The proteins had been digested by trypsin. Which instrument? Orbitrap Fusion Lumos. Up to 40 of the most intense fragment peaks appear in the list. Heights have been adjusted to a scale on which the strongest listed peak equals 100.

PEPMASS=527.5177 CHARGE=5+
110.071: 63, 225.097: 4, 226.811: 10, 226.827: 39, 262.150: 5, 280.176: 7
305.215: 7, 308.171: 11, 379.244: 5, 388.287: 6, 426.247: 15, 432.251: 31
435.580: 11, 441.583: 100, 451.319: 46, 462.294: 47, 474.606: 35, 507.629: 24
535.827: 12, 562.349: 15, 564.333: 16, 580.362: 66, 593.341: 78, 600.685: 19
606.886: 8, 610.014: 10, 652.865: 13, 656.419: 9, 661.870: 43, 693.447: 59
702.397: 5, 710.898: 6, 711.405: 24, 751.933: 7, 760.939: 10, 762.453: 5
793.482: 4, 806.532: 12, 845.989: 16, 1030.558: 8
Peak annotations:
110.07	H immonium
305.22	whole tag
308.17	internal IGH
441.58	b(6)+++
451.32	y(1)
462.29	b(3)++
474.61	b(7)+++
507.63	b(8)+++
535.83	b(4)++
562.35	y(2)-H2O
564.33	b(10)+++
580.36	y(2)
593.34	b(5)++
606.89	y(8)++
610.01	b(11)+++
652.87	b(6)-H2O++
656.42	y(9)++
661.87	b(6)++
693.45	y(3)
702.40	b(7)-H2O++
711.41	b(7)++
751.93	b(8)-H2O++
760.94	b(8)++
806.53	y(4)
845.99	b(10)++
Top candidate: (+304.21)-AK(+304.21)DFN(+0.98)HVVIGHILEK(+304.21)
Chance of being right: 98%
Molecular formula: C103[13C]21H200N24[15N]6O31
Theoretical neutral mass: 2632.5522 Da
Mass error: -0.0 ppm
Intensity explained: 81%
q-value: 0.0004
From protein: Phenylalanine--tRNA ligase beta subunit (pheT, Q6MMJ1)
Organism: Bdellovibrio bacteriovorus
Residues whose order the peaks leave open: A1-D3, I9-G10